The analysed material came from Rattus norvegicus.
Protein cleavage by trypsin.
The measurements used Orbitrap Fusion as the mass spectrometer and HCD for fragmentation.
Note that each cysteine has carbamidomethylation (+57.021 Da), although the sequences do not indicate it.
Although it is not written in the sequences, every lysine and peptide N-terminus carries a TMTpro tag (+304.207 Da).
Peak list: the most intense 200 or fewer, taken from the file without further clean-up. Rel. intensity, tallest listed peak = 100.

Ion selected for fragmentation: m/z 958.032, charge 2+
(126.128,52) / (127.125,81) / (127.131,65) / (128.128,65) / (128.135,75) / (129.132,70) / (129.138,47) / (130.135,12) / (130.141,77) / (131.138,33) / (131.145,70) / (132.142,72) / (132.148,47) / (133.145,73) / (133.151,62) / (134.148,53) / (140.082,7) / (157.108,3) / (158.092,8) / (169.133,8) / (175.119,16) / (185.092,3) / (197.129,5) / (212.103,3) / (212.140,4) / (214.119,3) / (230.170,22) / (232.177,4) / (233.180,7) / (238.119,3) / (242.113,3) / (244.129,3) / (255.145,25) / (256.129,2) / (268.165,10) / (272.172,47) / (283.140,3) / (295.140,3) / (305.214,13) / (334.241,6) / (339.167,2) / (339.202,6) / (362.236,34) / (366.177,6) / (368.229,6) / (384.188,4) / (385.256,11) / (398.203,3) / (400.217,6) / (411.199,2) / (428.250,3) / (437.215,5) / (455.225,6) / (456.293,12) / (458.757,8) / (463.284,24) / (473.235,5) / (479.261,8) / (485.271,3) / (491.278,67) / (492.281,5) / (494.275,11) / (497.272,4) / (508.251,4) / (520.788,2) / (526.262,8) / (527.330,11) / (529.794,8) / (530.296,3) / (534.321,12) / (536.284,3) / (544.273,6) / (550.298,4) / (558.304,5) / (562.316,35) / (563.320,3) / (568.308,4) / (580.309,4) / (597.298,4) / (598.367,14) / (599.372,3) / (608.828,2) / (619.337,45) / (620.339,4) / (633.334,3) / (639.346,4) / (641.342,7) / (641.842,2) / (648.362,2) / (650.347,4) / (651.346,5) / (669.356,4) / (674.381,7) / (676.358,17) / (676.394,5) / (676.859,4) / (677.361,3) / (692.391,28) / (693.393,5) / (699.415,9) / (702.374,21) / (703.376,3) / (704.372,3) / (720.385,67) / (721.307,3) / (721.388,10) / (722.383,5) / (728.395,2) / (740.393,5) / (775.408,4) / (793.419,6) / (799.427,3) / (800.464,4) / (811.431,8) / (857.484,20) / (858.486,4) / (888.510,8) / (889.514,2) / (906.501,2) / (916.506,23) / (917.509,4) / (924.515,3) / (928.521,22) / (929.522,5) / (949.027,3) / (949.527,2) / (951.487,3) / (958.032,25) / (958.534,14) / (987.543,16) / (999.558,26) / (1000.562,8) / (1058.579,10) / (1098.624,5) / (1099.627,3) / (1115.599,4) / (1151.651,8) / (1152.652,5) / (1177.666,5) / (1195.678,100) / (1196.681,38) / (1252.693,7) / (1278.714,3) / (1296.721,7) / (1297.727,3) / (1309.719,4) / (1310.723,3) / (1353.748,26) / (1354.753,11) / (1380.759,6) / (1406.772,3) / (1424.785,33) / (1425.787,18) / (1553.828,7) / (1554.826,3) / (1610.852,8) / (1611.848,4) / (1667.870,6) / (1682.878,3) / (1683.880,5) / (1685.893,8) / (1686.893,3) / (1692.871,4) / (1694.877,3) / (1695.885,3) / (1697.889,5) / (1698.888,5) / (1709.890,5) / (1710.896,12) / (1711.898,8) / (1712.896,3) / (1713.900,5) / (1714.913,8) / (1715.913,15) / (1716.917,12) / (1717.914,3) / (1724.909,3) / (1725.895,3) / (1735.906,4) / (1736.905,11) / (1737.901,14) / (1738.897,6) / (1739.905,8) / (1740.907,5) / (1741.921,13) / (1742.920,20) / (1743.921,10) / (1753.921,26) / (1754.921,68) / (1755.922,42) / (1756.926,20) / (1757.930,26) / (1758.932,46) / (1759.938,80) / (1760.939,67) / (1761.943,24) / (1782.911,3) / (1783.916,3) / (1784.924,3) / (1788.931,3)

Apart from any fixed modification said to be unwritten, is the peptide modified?
No, there is none to report.

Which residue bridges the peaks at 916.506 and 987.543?
That is a gap of 71.037, so it matches alanine (A) (residue mass 71.037).

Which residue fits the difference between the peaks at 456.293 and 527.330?
The step is 71.037; alanine (A) has residue mass 71.037 and matches it.

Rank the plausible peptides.
GEAGTPVAAGTTAAAIPR
Chance of being right: 0.99

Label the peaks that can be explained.
mz,ion
126.128,reporter ion
127.125,reporter ion
127.131,reporter ion
128.128,reporter ion
128.135,reporter ion
129.132,reporter ion
129.138,reporter ion
130.135,reporter ion
130.141,reporter ion
131.138,reporter ion
131.145,reporter ion
132.142,reporter ion
132.148,reporter ion
133.145,reporter ion
133.151,reporter ion
134.148,reporter ion
157.108,y1-H2O
158.092,y1-NH3
169.133,int(PV-CO)
175.119,y1
197.129,int(PV)
214.119,int(AAA)
238.119,int(GTP-H2O)
244.129,int(TAA)
255.145,y2-NH3
256.129,int(GTP)
268.165,int(PVA)
272.172,y2
305.214,tag ion
334.241,a1
339.202,int(PVAA)
362.236,b1
368.229,y3-NH3
385.256,y3
456.293,y4
463.284,a2
491.278,b2
492.281,b2 iso1
497.272,int(PVAAGT)
527.330,y5
534.321,a3
562.316,b3
563.320,b3 iso1
598.367,y6
599.372,y6 iso1
619.337,b4
620.339,b4 iso1
692.391,a5
693.393,a5 iso1
699.415,y7
702.374,b5-H2O
703.376,b5-H2O iso1
720.385,b5
721.388,b5 iso1
799.427,b6-H2O
800.464,y8
857.484,y9
858.486,y9 iso1
888.510,a7
889.514,a7 iso1
916.506,b7
917.509,b7 iso1
928.521,y10
929.522,y10 iso1
949.027,p-H2O++
949.527,p-H2O++ iso1
958.032,p++
958.534,p++ iso1
987.543,b8
999.558,y11
1000.562,y11 iso1
1058.579,b9
1098.624,y12
1099.627,y12 iso1
1115.599,b10
1177.666,y13-H2O
1195.678,y13
1196.681,y13 iso1
1278.714,y14-H2O
1296.721,y14
1297.727,y14 iso1
1353.748,y15
1354.753,y15 iso1
1406.772,y16-H2O
1424.785,y16
1425.787,y16 iso1
1553.828,y17
1554.826,y17 iso1

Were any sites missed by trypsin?
Missed cleavages: none.

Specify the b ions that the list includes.
b1, b2, b3, b4, b5, b7, b8, b9 and b10.

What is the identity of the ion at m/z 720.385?
It is b5 at m/z 720.385: the first 5 residues (GEAGT), charge 1+.